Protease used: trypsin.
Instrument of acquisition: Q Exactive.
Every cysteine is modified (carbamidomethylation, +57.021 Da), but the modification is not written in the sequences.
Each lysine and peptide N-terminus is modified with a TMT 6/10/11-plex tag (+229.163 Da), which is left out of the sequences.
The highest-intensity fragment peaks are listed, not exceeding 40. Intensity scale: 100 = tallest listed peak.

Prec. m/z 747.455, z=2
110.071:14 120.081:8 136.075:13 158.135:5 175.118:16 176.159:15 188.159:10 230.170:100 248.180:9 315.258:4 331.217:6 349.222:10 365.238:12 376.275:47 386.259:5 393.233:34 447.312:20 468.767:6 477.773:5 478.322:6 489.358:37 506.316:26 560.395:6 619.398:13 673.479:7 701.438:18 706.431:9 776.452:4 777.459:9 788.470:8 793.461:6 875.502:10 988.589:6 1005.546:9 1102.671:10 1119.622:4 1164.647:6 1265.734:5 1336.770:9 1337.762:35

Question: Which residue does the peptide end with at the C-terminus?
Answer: Lysine (K).

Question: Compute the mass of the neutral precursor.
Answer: The calculation (m/z − 1.00728) × 2 returns 1492.895 Da.

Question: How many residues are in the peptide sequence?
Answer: Its length is 9 residues.

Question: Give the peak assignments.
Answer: y1 +K (376.275), y2 +I (489.358), y4 +PD (701.438), y5 +S (788.470), y6 +S (875.502), y7 +L (988.589), b1 +Y (393.233), b2 +L (506.316), b3 +L (619.398), b4 +S (706.431), b5 +S (793.461), b7 +PD (1005.546), a1 (365.238), a2 (478.322), immonium Y (136.075), intact tag (230.170)

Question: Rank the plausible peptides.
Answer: YLLSSPDIK
Posterior probability: 0.99

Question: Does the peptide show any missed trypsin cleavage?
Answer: It has none.

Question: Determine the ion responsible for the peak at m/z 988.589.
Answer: It is y7 at m/z 988.589: the last 7 residues (LSSPDIK), charge 1+.